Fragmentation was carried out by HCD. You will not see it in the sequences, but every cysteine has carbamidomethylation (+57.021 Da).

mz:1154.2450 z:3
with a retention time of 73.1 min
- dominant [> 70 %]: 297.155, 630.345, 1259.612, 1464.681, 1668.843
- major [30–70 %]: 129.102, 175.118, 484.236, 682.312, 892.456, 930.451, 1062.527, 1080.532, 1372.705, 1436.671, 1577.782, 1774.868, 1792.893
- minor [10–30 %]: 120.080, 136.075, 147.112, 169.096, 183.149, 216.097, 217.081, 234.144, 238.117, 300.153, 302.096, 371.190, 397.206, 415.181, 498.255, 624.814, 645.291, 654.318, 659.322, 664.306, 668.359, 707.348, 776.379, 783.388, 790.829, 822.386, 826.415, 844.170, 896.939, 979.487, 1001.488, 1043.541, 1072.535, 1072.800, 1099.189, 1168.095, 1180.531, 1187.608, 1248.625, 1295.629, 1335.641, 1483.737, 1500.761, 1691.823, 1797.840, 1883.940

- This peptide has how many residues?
  Length: 33 residues.

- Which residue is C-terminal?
  K, lysine.

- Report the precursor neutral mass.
  It is 3459.713 Da, since (m/z − 1.00728) × 3 gives that value.

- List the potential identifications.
  DALASSHPLSTPASEINTPAQISELFDAISYSK
Probability: 99%

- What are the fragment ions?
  [(120.080, "imm. F"), (129.102, "y1-H2O"), (136.075, "imm. Y"), (147.112, "y1"), (169.096, "int PA"), (216.097, "int NT"), (217.081, "int SE"), (234.144, "y2"), (297.155, "int PAQ"), (300.153, "b3"), (371.190, "b4"), (397.206, "y3"), (484.236, "y4"), (498.255, "int PASEI"), (624.814, "b13^2"), (654.318, "a7"), (659.322, "b14-H2O^2"), (664.306, "b7-H2O"), (668.359, "y6"), (682.312, "b7"), (783.388, "y7"), (826.415, "y15-NH3^2"), (892.456, "b9"), (896.939, "b18^2"), (930.451, "y8"), (979.487, "b10"), (1043.541, "y9"), (1062.527, "b11-H2O"), (1080.532, "b11"), (1248.625, "b13"), (1259.612, "y11"), (1335.641, "b14"), (1372.705, "y12"), (1464.681, "b15"), (1483.737, "y13-NH3"), (1500.761, "y13"), (1577.782, "b16"), (1668.843, "y15"), (1691.823, "b17"), (1774.868, "b18-H2O"), (1792.893, "b18"), (1883.940, "y17")]

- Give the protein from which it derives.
  Aminopeptidase N (ANPEP, P15144), residues 447 to 479.

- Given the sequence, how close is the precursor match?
  The theoretical value, m/z 1154.2421, yields a relative error of +2.5 ppm.

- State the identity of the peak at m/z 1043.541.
  Assignment for m/z 1043.541: y9, i.e. the last 9 residues (LFDAISYSK), charge 1+.

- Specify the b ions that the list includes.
  b3, b4, b7, b9, b10, b11, b13, b14, b15, b16, b17 and b18.